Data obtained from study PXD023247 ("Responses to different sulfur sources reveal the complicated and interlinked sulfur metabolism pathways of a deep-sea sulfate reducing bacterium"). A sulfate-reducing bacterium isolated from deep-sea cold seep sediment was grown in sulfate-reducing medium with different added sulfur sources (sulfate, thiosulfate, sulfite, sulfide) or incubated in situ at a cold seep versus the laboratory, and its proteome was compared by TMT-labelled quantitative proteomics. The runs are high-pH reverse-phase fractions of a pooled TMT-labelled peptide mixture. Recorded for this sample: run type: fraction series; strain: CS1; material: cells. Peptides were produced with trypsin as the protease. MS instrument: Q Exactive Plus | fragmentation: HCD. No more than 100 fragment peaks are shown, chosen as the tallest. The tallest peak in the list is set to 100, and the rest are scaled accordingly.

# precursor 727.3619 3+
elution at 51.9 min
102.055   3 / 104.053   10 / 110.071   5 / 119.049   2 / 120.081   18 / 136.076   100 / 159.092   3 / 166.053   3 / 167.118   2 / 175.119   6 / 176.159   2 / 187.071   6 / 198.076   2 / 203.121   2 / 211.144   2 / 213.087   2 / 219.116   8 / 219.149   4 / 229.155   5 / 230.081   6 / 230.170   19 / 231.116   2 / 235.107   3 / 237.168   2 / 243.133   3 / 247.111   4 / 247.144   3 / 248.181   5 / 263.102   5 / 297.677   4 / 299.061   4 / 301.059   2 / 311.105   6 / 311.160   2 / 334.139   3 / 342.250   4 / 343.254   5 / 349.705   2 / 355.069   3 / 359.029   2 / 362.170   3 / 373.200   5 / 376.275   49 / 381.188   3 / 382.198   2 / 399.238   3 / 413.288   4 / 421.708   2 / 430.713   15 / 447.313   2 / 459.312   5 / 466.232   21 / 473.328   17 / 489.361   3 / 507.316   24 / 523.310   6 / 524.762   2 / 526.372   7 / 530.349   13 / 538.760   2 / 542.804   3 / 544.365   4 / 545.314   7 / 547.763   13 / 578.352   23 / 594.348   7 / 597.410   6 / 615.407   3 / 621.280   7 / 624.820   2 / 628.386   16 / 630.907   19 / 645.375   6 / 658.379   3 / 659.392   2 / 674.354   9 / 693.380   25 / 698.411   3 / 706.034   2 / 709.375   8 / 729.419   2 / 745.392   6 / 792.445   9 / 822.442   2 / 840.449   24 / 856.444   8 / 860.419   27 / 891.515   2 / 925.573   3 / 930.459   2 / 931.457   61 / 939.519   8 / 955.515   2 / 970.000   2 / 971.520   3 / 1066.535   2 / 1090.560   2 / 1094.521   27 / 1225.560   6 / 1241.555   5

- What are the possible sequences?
  [TMT6plex]-LSDEADAYM[Oxidation]VFDAMK[TMT6plex]
How sure: 0.99

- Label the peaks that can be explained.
    102.06 imm E
  104.05 imm M
  120.08 imm F
  136.08 imm Y
  187.07 internal AD
  219.12 internal M[Oxidation]V-CO
  219.15 internal VF-CO
  230.17 whole tag
  235.11 internal AY
  247.11 internal M[Oxidation]V
  247.14 internal VF
  263.10 internal FD
  311.11 internal YM[Oxidation]
  334.14 internal FDA
  343.25 b1
  362.17 internal VFD
  376.28 y1
  507.32 y2
  545.31 b3
  578.35 y3
  674.35 b4
  693.38 y4
  745.39 b5
  822.44 y5-H2O
  840.45 y5
  860.42 b6
  931.46 b7
  939.52 y6
  1094.52 b8
  1241.56 b9